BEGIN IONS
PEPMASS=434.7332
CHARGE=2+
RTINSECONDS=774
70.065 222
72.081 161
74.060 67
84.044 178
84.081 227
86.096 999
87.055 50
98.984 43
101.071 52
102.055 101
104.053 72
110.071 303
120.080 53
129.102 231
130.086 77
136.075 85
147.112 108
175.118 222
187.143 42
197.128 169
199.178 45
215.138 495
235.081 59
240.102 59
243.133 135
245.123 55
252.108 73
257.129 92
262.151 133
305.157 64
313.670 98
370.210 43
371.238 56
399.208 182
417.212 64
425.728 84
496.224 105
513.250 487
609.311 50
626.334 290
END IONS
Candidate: EILHNSR (strong, 95%)
Modified residues: none; Molecular formula: C36H61N13O12; Error: -5.1 ppm; Cleavages seen: 5 of 6; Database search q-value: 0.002; From protein: Dipeptidase (MEDL_5923, A0A8S3Q5G6); Protein positions: 2-8; Protein's organism: Mytilus edulis; Neutral mass: 867.452 Da; Residues the ladder does not order: H4-N5
Peak identities: 84.044 E-H2O immonium, 86.096 L/I immonium, 87.055 N immonium, 102.055 a_1, 110.071 H immonium, 175.118 y_1, 215.138 a_2, 243.133 b_2, 245.123 y_2-NH3, 252.108 internal HN, 257.129 y_4(2+), 262.151 y_2, 305.157 y_5-NH3(2+), 313.670 y_5(2+), 370.210 y_6(2+), 425.728 parent-H2O(2+), 496.224 y_4-NH3, 513.250 y_4, 609.311 y_5-NH3, 626.334 y_5

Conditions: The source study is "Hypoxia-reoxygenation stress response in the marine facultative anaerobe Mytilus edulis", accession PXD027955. In terms of species, the sample is from Mytilus edulis. Recorded for this sample: material: digestive gland mitochondria; extract: phosphoprotein enrichment; treatment: normoxic control. Proteolytic enzyme: trypsin. The instrument used was Q Exactive.